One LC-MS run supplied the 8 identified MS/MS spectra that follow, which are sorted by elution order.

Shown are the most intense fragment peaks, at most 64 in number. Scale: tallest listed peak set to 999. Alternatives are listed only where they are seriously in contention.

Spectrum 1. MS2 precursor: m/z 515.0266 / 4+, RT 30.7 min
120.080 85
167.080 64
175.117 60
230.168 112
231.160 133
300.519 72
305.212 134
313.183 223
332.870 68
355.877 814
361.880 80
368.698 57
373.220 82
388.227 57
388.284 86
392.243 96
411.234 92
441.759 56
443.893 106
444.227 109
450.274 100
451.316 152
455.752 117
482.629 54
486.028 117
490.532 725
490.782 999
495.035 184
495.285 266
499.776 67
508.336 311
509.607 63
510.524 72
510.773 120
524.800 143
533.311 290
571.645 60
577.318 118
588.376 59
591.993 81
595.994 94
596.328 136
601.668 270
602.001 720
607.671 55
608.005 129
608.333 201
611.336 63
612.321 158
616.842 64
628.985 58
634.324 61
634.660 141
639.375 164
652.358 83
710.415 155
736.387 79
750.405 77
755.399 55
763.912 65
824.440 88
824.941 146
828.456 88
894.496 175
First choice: (tmtpro)-RPAGGRPS(ph)PSAMGK(tmtpro)
Reliability: 0.99
Alternatives: -
Precursor error: -6.1 ppm | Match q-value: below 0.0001 | From protein: La-related protein 4B (LARP4B, Q92615) | Residues: 711-724 | Measured neutral mass: 2056.077 Da
Peak labels: {"490.782": "precursor-H3PO4⁴⁺ 13C", "490.532": "precursor-H3PO4⁴⁺", "508.336": "y2", "533.311": "b8-H3PO4²⁺", "894.496": "y6", "639.375": "y3", "710.415": "y4", "451.316": "y1", "305.212": "cleaved tag", "231.160": "b1²⁺", "510.773": "precursor-NH3⁴⁺", "450.274": "b6²⁺", "300.519": "b6³⁺", "510.524": "precursor-H2O⁴⁺", "332.870": "b7³⁺", "441.759": "b6-NH3²⁺"}

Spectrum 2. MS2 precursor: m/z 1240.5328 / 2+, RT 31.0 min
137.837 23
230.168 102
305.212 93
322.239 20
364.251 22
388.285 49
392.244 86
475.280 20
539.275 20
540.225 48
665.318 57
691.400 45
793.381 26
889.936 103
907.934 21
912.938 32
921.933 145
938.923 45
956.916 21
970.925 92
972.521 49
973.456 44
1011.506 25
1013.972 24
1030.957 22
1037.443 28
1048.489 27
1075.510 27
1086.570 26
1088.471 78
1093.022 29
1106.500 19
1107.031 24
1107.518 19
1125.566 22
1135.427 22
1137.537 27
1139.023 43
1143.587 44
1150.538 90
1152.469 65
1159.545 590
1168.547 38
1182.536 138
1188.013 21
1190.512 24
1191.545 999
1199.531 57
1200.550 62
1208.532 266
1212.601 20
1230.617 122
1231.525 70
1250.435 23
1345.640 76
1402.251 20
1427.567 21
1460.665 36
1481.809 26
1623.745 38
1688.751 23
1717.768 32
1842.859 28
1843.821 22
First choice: (tmtpro)-SM(ox)GS(ph)QEDDSGNK(tmtpro)PSSYS
Reliability: 0.99
Alternatives: -
Precursor error: -7.9 ppm | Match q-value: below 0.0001 | Measured neutral mass: 2479.051 Da
Peak labels: {"1191.545": "precursor-H3PO4²⁺", "1208.532": "precursor-CH4SO²⁺", "921.933": "b12-H3PO4²⁺", "1230.617": "y9", "305.212": "cleaved tag", "970.925": "b12²⁺", "392.244": "b1", "1345.640": "y10", "1231.525": "precursor-H2O²⁺", "1152.469": "b8-H3PO4", "665.318": "b4-H3PO4", "972.521": "y6", "540.225": "y5", "691.400": "SGNK(tmtpro) internal", "1143.587": "y8", "1139.023": "b16-H3PO4²⁺", "1460.665": "y11", "1717.768": "y13", "1842.859": "b12-H3PO4", "1037.443": "b7-H3PO4", "793.381": "b5-H3PO4", "1086.570": "y7", "1013.972": "b14-H3PO4²⁺", "1250.435": "b8", "1843.821": "y15-H3PO4", "1135.427": "b7", "1125.566": "y8-H2O", "364.251": "a1", "1188.013": "b16²⁺", "539.275": "b2", "1212.601": "y9-H2O", "475.280": "b2-CH4SO"}

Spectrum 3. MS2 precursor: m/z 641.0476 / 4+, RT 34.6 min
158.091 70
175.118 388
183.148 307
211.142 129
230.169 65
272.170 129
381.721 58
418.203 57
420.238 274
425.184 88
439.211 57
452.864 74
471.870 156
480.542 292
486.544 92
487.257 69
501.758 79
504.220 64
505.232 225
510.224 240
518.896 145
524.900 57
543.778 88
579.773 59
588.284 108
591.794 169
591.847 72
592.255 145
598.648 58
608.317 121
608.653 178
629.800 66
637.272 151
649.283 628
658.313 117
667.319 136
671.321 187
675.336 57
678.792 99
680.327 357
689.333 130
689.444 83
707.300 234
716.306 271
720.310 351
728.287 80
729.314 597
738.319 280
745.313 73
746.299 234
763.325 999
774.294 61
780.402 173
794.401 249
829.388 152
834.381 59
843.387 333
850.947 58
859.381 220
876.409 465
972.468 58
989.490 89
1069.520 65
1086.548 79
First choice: (tmtpro)-DGRRDS(ph)SDTTPLLNGSSQDR
Reliability: 0.95
Alternatives: (tmtpro)-DGRRDSS(ph)DTTPLLNGSSQDR (prob. 0.05)
Positional isomers that this scan does not fully resolve.
Precursor error: -8.8 ppm | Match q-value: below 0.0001 | From protein: Golgi SNAP receptor complex member 1 (GOSR1, A0AAA9S3D1) | Residues: 44-63 | Measured neutral mass: 2560.161 Da
Peak labels under the best match: {"763.325": "y7", "649.283": "y6", "729.314": "b10-H2O²⁺", "876.409": "y8", "175.118": "y1", "843.387": "b12²⁺", "183.148": "PL-CO internal", "738.319": "b10²⁺", "420.238": "b1", "794.401": "b12-H3PO4²⁺", "746.299": "y7-NH3", "505.232": "y4", "859.381": "y8-NH3", "637.272": "b8²⁺", "689.333": "b10-H3PO4²⁺", "211.142": "PL internal", "588.284": "b8-H3PO4²⁺", "678.792": "b9-H2O²⁺", "989.490": "y9", "425.184": "b8³⁺", "543.778": "y10²⁺", "1086.548": "y10", "745.313": "y7-H2O", "158.091": "y1-NH3", "487.257": "b6-H3PO4²⁺", "1069.520": "y10-NH3", "834.381": "b12-H2O²⁺", "972.468": "y9-NH3", "850.947": "b13-H3PO4²⁺", "418.203": "y3", "524.900": "b11³⁺"}

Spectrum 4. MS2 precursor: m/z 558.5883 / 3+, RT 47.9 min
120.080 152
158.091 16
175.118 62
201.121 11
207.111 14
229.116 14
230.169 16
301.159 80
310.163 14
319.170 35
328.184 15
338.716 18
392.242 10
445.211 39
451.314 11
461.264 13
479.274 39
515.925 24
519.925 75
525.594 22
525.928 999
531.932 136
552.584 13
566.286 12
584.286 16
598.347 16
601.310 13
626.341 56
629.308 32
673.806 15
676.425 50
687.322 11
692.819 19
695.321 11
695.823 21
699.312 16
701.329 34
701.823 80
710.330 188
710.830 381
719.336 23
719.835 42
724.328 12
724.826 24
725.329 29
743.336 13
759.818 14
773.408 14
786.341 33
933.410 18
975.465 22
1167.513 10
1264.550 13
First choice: (tmtpro)-SSFFSDRGS(ph)GSR
Reliability: 0.98
Alternatives: -
Precursor error: -6.0 ppm | Measured neutral mass: 1672.743 Da
Peak labels: {"525.928": "precursor-H3PO4³⁺", "120.080": "imm F", "301.159": "y3-H2O", "175.118": "y1", "626.341": "b3", "479.274": "b2", "445.211": "y5-H3PO4", "319.170": "y3", "701.329": "b11-H3PO4²⁺", "629.308": "b9-H3PO4²⁺", "975.465": "b6", "158.091": "y1-NH3", "598.347": "a3", "773.408": "b4", "601.310": "y6-H3PO4", "552.584": "precursor-H2O³⁺", "461.264": "b2-H2O", "566.286": "b7²⁺", "392.242": "b1"}

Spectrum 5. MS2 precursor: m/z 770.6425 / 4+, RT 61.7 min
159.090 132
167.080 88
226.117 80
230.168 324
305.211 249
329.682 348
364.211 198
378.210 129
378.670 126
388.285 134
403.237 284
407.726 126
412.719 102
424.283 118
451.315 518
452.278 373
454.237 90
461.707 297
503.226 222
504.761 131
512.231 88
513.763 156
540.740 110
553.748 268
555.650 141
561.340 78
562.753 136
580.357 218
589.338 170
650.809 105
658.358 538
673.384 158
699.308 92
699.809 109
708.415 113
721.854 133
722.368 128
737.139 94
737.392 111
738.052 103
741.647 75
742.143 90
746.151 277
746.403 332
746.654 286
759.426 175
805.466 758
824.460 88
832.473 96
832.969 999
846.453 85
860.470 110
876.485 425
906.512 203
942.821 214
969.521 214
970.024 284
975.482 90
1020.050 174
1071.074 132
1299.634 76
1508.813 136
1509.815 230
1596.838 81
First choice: (tmtpro)-FHS(ph)PSTTWSPNK(tmtpro)DTPQEK(tmtpro)
Reliability: 0.99
Alternatives: -
Precursor error: -7.3 ppm | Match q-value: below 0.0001 | From protein: Protein SCAF11 (SCAF11, Q99590) | Residues: 794-811 | Measured neutral mass: 3078.541 Da
Peak labels: {"832.969": "y9²⁺", "805.466": "y4", "658.358": "b3-H3PO4", "451.315": "y1", "876.485": "y10²⁺", "452.278": "b1", "329.682": "b3-H3PO4²⁺", "746.403": "precursor-H3PO4⁴⁺ 13C", "461.707": "b5-H2O²⁺", "746.654": "precursor-H3PO4⁴⁺ 13C2", "403.237": "y4²⁺", "970.024": "y11²⁺ 13C", "746.151": "precursor-H3PO4⁴⁺", "305.211": "cleaved tag", "580.357": "y2", "969.521": "y11²⁺", "906.512": "y5", "759.426": "PNK(tmtpro)D internal", "1020.050": "y12²⁺", "589.338": "b2", "555.650": "y9³⁺", "562.753": "b7-H2O²⁺", "159.090": "imm W", "378.210": "b4-H3PO4²⁺", "378.670": "b3²⁺", "424.283": "a1", "708.415": "y3", "860.470": "PNK(tmtpro)DT internal", "699.809": "b9-H2O²⁺ 13C", "699.308": "b9-H2O²⁺", "512.231": "b6-H2O²⁺", "824.460": "y9-NH3²⁺", "226.117": "PQ internal", "561.340": "a2"}

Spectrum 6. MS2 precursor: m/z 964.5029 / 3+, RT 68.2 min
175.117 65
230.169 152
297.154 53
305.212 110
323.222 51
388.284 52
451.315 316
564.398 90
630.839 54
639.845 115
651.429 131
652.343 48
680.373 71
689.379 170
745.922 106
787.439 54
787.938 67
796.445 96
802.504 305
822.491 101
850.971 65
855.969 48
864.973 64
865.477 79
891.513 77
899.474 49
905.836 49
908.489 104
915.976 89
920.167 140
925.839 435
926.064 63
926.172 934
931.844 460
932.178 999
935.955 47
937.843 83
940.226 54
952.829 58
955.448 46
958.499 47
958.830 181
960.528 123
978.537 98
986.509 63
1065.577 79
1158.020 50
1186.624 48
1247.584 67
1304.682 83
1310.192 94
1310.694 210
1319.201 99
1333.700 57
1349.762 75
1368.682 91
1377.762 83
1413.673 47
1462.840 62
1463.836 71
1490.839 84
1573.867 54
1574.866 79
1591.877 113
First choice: (tmtpro)-RLIDSSGSASVLTHSSS(ph)GNSLK(tmtpro)
Reliability: 0.85
Alternatives: (tmtpro)-RLIDSSGSASVLTHSS(ph)SGNSLK(tmtpro) (prob. 0.15)
Positional isomers that this scan does not fully resolve.
Precursor error: -6.1 ppm | Measured neutral mass: 2890.487 Da
Peak labels under the best match: {"932.178": "precursor-H3PO4³⁺ 13C", "931.844": "precursor-H3PO4³⁺", "451.315": "y1", "802.504": "b4", "958.830": "precursor-NH3³⁺", "689.379": "b11²⁺", "651.429": "y3", "639.845": "b10²⁺", "1591.877": "b13", "305.212": "cleaved tag", "745.922": "b12²⁺", "908.489": "b15²⁺", "822.491": "y5", "978.537": "y7-H3PO4", "796.445": "b13²⁺", "564.398": "y2", "1490.839": "b12", "1377.762": "b11", "1574.866": "b13-NH3", "1065.577": "y8-H3PO4", "865.477": "b14²⁺ 13C", "891.513": "y6-H3PO4", "1349.762": "a11", "680.373": "b11-H2O²⁺", "1463.836": "a12 13C", "787.938": "b13-NH3²⁺", "864.973": "b14²⁺", "986.509": "b17-H3PO4²⁺", "1462.840": "a12", "1573.867": "b13-H2O", "630.839": "b10-H2O²⁺", "787.439": "b13-H2O²⁺", "652.343": "y10-H3PO4²⁺", "855.969": "b14-H2O²⁺", "958.499": "precursor-H2O³⁺"}

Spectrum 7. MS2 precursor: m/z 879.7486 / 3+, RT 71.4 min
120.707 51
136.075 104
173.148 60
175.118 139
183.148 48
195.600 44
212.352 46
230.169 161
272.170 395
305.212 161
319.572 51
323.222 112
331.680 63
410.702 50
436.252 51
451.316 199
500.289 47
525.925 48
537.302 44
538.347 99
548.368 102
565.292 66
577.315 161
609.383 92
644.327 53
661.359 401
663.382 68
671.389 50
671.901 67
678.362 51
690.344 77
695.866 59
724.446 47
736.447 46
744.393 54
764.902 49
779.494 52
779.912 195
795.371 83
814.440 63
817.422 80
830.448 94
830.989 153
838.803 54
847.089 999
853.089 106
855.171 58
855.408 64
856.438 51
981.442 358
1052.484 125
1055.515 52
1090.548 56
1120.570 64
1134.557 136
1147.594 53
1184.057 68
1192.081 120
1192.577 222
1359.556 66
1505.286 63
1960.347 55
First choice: (tmtpro)-METEADAPS(ph)PAPSLGERLEPR
Reliability: 0.90
Alternatives: -
Precursor error: -9.0 ppm | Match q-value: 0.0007 | From protein: Chromodomain-helicase-DNA-binding protein 3 (CHD3, Q12873) | Residues: 1593-1613 | Measured neutral mass: 2636.224 Da
Peak labels: {"847.089": "precursor-H3PO4³⁺", "661.359": "y12²⁺", "272.170": "y2", "981.442": "b6", "779.912": "y15-H3PO4²⁺", "577.315": "y10²⁺", "305.212": "cleaved tag", "175.118": "y1", "1134.557": "b19-H3PO4²⁺", "1052.484": "b7", "565.292": "b2", "695.866": "y13-H3PO4²⁺", "744.393": "y14-H3PO4²⁺", "436.252": "b1", "537.302": "a2"}

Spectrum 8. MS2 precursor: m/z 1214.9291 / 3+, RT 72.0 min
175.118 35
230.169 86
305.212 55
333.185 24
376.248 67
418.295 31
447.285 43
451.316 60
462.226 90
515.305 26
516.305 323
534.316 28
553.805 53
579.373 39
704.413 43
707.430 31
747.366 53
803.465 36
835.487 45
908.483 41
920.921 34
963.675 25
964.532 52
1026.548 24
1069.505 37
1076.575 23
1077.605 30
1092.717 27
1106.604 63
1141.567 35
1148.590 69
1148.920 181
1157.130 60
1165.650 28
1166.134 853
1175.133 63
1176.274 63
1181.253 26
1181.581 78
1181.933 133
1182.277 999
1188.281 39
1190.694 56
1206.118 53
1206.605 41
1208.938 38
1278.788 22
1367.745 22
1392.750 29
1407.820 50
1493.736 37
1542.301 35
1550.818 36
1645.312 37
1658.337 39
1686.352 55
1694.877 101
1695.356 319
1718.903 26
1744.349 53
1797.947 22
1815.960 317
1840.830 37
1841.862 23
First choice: (tmtpro)-LLK(tmtpro)EGEEPTVYS(ph)DEEEPK(tmtpro)DESAR
Reliability: 0.99
Alternatives: -
Precursor error: -14.2 ppm | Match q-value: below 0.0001 | From protein: Membrane-associated progesterone receptor component 1 (PGRMC1, O00264) | Residues: 170-192 | Measured neutral mass: 3641.765 Da
Peak labels: {"1182.277": "precursor-H3PO4³⁺", "462.226": "y4", "1106.604": "y7", "305.212": "cleaved tag", "747.366": "y10²⁺", "553.805": "y7²⁺", "1407.820": "b7", "704.413": "b7²⁺", "1208.938": "precursor-H2O³⁺", "1840.830": "y13-H3PO4", "1493.736": "y10", "1069.505": "y16-H3PO4²⁺", "803.465": "b9²⁺", "175.118": "y1", "1542.301": "b19-H3PO4²⁺", "920.921": "y13-H3PO4²⁺", "418.295": "b1", "1092.717": "b4", "963.675": "b3", "1026.548": "b13-H3PO4²⁺", "333.185": "y3", "1278.788": "b6"}

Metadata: Species in the dataset: Homo sapiens and Bos taurus. The study develops a post-labelling treatment to reverse over-labelling of serine, threonine and tyrosine residues by NHS-ester isobaric (TMT) reagents, aiming to improve identification and quantitation. A BSA/casein digest was treated with methanol, ammonium hydroxide, hydroxylamine or methylamine, and TMTpro-labelled Expi293 human cell peptides were quenched with Tris, hydroxylamine or methylamine, then pooled and phospho-enriched to test compatibility with phosphopeptides. Tryptic digests labelled with TMTpro, quenched/treated with Tris, hydroxylamine or methylamine (or methanol, ammonium hydroxide for protein mix, 3 h); channels pooled and phosphopeptides enriched with magnetic Zr IMAC beads; LC-MS/MS on Orbitrap Ascend. Recorded for this sample: strain: Expi293; material: cell line tryptic peptides; treatment: pooled quench conditions; extract: phosphopeptide enriched (Zr IMAC); pooled channels: Tris, hydroxylamine, methylamine quench. The sample was digested using trypsin. Instrument: Orbitrap Ascend; fragmentation: HCD.